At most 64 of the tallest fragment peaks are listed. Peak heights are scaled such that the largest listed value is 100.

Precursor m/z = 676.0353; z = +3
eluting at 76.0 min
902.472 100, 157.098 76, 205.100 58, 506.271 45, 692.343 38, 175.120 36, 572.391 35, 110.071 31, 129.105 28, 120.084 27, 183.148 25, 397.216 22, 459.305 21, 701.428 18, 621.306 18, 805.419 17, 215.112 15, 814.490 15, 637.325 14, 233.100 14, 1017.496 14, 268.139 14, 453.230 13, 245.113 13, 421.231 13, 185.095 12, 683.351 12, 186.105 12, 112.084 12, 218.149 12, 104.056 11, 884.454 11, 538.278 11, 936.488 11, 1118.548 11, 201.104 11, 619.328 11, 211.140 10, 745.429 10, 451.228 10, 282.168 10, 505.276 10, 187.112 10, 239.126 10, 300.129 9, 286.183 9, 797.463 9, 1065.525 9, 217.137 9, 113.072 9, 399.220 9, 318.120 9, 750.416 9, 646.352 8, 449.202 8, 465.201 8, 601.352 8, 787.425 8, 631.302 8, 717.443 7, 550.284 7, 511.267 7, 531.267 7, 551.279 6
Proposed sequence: ALVHESIADEFLELGVKR (90%)
Formula: C91H148N24O28 | Theoretical neutral mass: 2025.0895 Da | Mass error: -2.7 ppm | Matched intensity: 21% | Backbone bonds with an ion: 8 of 17 | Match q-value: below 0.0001 | Residues whose order the peaks leave open: A1-S6, A8-D9, F11-L12, G15-K17
Marked peaks: 175.120 y1, 572.391 y5, 110.071 immonium H, 120.084 immonium F, 459.305 y4, 701.428 y6, 637.325 b6, 936.488 b9, 619.328 b6-H2O, 286.183 y2-NH3, 1065.525 b10, 750.416 b7

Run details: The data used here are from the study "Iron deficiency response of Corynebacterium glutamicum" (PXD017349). The sample was taken from Corynebacterium glutamicum ATCC 13032. The peptides come from proteins digested with trypsin. Acquisition was done on TripleTOF 6600.